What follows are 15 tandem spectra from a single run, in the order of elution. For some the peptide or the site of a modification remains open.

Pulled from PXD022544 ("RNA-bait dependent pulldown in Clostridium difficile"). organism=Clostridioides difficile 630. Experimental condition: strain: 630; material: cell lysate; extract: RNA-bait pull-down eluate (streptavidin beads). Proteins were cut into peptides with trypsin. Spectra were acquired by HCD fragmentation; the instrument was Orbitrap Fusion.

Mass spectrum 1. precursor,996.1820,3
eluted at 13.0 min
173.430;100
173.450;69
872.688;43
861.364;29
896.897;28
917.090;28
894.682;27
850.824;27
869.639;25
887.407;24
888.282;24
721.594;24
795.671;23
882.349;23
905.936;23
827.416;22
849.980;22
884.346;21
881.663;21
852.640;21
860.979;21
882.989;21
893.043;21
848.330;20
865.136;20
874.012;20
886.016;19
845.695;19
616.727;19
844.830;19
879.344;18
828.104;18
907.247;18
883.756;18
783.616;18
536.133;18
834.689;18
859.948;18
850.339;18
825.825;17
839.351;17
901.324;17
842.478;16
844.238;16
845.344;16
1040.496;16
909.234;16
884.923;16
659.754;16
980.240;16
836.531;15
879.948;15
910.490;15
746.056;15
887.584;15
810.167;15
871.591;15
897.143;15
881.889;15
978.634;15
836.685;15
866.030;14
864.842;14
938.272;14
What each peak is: no ion series assigned
Putative peptide: unidentified
Neutral mass: 2985.524 Da

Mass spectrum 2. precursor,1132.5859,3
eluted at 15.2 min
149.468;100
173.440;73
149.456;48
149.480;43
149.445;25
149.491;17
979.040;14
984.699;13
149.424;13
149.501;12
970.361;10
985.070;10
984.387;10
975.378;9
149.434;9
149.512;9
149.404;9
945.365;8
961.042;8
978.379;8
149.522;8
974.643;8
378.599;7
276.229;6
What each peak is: no ion series assigned
Putative peptide: no reliable match
Neutral mass: 3394.736 Da

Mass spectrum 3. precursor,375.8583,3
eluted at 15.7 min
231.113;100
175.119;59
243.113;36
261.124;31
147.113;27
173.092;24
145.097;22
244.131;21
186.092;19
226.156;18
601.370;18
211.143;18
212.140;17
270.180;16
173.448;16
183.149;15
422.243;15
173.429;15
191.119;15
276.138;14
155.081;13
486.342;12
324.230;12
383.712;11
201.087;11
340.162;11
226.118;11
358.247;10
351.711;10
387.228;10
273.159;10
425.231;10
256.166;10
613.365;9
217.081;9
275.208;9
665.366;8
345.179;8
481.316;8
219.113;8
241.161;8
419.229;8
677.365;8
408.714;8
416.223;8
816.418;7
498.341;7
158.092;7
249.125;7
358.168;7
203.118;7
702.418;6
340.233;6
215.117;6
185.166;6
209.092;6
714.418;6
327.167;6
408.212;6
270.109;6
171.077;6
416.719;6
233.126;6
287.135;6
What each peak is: no ion series assigned
Putative peptide: unassigned
Neutral mass: 1124.553 Da

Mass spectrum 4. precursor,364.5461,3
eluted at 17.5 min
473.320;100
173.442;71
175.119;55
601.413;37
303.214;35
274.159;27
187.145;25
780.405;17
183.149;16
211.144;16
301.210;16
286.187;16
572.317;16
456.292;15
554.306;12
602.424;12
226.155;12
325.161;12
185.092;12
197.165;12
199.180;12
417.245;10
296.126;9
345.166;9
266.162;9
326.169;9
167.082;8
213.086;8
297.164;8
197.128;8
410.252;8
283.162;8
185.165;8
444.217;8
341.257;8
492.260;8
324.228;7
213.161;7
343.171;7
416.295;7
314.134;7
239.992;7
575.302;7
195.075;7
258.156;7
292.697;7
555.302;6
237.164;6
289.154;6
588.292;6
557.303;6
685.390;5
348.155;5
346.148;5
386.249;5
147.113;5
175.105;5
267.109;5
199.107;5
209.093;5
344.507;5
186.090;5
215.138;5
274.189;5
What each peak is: 473.320 y4 | 175.119 y1 | 601.413 y5 | 303.214 y2 | 301.210 y5^2 | 286.187 y2-NH3 | 456.292 y4-NH3 | 213.086 b2-CH4SO | 416.295 y3 | 314.134 b3-CH4SO | 292.697 y5-NH3^2 | 237.164 y4^2
Putative peptide: M[+15.9949]ETLKGLKR
Conf.: 0.85
Other possibilities: anything else [0.15]
Matched intensity: 37%
Protein: Aspartate--tRNA ligase (aspS, Q183H4)
Location: 1-9
Neutral mass: 1090.616 Da

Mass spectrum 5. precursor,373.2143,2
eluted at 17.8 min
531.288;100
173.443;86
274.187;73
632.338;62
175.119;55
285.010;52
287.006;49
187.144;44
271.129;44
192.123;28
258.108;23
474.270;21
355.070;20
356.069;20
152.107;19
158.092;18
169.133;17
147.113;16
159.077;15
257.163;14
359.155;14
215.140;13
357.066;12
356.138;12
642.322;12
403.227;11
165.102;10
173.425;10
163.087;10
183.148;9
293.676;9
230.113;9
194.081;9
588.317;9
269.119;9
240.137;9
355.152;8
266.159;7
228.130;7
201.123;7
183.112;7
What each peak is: 531.288 y5 | 274.187 y2 | 632.338 y6 | 175.119 y1 | 187.144 a2 | 258.108 internal GAE | 474.270 y4 | 158.092 y1-NH3 | 159.077 internal TG | 257.163 y2-NH3 | 359.155 internal TGAE | 215.140 b2 | 403.227 y3 | 230.113 internal TGA
Putative peptide: LTGAEVR
Conf.: 0.98
Matched intensity: 48%
Protein: Coenzyme A disulfide reductase (CoA-disulfide reductase) (CoADR) (CD630_17970, Q187A7)
Location: 70-76
Neutral mass: 744.414 Da

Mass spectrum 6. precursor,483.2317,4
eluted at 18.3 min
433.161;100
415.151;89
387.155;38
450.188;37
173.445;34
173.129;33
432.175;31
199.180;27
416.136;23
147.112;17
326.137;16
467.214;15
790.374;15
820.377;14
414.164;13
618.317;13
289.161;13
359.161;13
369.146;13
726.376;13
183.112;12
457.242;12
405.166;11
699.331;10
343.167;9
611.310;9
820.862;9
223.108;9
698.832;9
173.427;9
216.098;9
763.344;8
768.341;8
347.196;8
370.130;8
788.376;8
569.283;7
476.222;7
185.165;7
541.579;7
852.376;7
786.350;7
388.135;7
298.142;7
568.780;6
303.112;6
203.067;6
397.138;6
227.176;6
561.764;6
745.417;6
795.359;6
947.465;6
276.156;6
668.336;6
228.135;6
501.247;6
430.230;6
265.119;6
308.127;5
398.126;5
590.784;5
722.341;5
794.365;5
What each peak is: 199.180 a2 | 147.112 y1 | 820.377 y13-CH4SO^2 | 347.196 y3 | 476.222 y4-H2O | 852.376 y13^2 | 786.350 y12-H2O^2 | 227.176 b2 | 795.359 y12^2 | 276.156 y2 | 430.230 y4-CH4SO
Putative peptide: ILNEM[+15.9949]RDQYEKM[+15.9949]AEK
Conf.: 0.30
Other possibilities: anything else [0.70]
Neutral mass: 1928.898 Da

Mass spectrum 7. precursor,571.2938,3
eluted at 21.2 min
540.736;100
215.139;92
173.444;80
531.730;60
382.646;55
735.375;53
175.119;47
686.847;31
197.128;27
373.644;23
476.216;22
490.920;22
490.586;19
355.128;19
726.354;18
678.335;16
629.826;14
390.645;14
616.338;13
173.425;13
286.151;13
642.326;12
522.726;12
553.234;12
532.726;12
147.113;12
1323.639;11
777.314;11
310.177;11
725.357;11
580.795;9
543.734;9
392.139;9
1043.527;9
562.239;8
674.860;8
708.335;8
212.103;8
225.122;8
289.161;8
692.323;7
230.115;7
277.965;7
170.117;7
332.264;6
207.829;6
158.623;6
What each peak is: 215.139 a2 | 735.375 y12^2 | 686.847 y11^2 | 490.920 y12^3 isotope | 490.586 y12^3 | 678.335 y11-NH3^2 | 629.826 y10^2 | 147.113 y1 | 310.177 y2 | 1043.527 y8 | 225.122 b2-H2O
Putative peptide: EIPNSKVERDSFYK
Conf.: 0.90
Matched intensity: 29%
Protein: Glycosyltransferase (CD630_02400, Q18CX6)
Location: 381-394
Neutral mass: 1710.860 Da

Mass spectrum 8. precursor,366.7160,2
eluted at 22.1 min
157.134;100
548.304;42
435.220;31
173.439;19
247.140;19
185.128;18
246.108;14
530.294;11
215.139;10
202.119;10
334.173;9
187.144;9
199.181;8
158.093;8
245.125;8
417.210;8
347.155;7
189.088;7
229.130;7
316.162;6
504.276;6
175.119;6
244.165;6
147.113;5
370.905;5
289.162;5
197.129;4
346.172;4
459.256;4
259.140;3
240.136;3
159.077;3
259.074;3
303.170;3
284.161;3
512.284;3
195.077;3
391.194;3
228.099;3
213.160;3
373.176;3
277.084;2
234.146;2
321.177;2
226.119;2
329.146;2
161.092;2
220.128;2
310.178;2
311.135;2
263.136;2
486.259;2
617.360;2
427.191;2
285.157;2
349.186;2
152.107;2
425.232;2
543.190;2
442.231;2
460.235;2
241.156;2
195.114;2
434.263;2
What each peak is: 157.134 a2 | 548.304 y5 | 435.220 y4 | 185.128 b2 | 530.294 y5-H2O | 417.210 y4-H2O | 147.113 y1 | 303.170 y3-H2O | 234.146 y2 | 321.177 y3
Putative peptide: AIINSSK
Conf.: 0.80
Other possibilities: anything else [0.20]
Neutral mass: 731.417 Da

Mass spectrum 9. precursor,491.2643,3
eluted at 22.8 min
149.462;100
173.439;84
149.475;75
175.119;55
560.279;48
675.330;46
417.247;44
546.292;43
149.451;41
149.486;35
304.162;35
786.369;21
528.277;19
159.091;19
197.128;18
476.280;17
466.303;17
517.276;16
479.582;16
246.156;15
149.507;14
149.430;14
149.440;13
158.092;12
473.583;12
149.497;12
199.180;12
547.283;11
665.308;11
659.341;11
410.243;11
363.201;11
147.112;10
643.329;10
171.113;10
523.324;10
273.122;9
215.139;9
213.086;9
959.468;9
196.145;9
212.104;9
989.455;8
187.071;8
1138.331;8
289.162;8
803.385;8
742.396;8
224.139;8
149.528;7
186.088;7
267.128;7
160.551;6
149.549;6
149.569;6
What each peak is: 175.119 y1 | 675.330 y5 | 417.247 y3 | 546.292 y4 | 304.162 y2 | 786.369 y6-NH3 | 528.277 b9^2 | 466.303 b4-NH3 | 158.092 y1-NH3 | 523.324 b5-NH3 | 989.455 y8 | 803.385 y6 | 224.139 b2-H2O
Putative peptide: QLKLGEQEEIER
Conf.: 0.99
Matched intensity: 30%
Protein: Endonuclease MutS2 (mutS2, Q189Q3)
Location: 239-250
Neutral mass: 1470.771 Da

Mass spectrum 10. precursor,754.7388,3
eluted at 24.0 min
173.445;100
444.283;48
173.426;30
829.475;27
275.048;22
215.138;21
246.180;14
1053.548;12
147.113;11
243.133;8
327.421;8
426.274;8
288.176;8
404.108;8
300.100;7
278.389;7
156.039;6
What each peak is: 444.283 y4 | 829.475 y8 | 215.138 a2 | 246.180 y2 | 147.113 y1 | 243.133 b2 | 426.274 y4-H2O
Putative peptide: IEELRKELTSSM[+15.9949]GSLQPTVK
Conf.: 0.90
Matched intensity: 40%
Protein: Endonuclease MutS2 (mutS2, Q189Q3)
Location: 610-629
Neutral mass: 2261.195 Da

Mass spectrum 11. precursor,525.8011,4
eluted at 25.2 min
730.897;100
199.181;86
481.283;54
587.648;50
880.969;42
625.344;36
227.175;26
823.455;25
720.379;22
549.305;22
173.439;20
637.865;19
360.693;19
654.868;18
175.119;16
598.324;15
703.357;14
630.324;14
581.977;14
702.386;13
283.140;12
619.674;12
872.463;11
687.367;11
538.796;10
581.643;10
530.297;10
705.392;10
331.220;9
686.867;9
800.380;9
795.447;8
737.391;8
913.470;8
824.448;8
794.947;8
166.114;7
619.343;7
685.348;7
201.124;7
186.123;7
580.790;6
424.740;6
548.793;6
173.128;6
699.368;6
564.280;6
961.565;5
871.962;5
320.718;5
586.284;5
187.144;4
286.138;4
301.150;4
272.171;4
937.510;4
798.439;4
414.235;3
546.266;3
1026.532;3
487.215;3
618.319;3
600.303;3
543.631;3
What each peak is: 730.897 y12^2 | 199.181 a2 | 481.283 y7^2 | 227.175 b2 | 823.455 y14^2 | 720.379 y5 | 549.305 y14^3 | 637.865 y10^2 | 360.693 y5^2 | 175.119 y1 | 703.357 y5-NH3 | 702.386 y11^2 | 872.463 y15-NH3^2 isotope | 538.796 y8^2 | 530.297 y13^3 | 331.220 y2 | 795.447 y13^2 isotope | 794.947 y13^2 | 166.114 y2^2 | 186.123 internal GK | 424.740 y6^2 | 961.565 y7 | 871.962 y15-NH3^2 | 286.138 internal GEV | 414.235 internal KGEV | 546.266 internal PYER
Putative peptide: IILNGKGEVVDIKPYERR with an M+1 precursor
Conf.: 0.90
Matched intensity: 56%
Neutral mass: 2099.175 Da (M+1 peak)

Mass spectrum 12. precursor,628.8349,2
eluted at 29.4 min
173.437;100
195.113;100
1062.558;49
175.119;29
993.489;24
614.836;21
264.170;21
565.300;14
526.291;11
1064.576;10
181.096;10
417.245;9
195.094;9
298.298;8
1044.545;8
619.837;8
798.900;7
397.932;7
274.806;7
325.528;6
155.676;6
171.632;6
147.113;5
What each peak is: no ion series assigned
Putative peptide: no confident match
Neutral mass: 1255.655 Da

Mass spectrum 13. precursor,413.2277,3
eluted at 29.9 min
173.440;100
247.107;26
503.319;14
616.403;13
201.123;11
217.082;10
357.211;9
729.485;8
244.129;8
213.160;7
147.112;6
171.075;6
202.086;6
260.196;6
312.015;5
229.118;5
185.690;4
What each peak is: 503.319 y4 | 616.403 y5 | 729.485 y6 | 147.112 y1 | 260.196 y2
Putative peptide: EYTDLLDKLK
Conf.: 0.95
Matched intensity: 19%
Protein: Cell surface protein cwp19 (cwp19, Q183K2)
Location: 58-67
Neutral mass: 1236.661 Da

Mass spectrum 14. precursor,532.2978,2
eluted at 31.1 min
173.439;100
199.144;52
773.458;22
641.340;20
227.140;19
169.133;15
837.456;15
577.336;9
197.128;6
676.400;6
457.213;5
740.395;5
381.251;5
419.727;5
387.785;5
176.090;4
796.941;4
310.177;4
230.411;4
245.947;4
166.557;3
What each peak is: no ion series assigned
Putative peptide: unassigned
Neutral mass: 1062.581 Da

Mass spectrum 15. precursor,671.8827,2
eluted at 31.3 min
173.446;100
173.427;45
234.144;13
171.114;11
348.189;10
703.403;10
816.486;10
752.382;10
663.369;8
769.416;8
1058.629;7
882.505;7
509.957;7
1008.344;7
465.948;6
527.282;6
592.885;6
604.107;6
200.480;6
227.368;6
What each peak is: no ion series assigned
Putative peptide: unassigned
Neutral mass: 1341.751 Da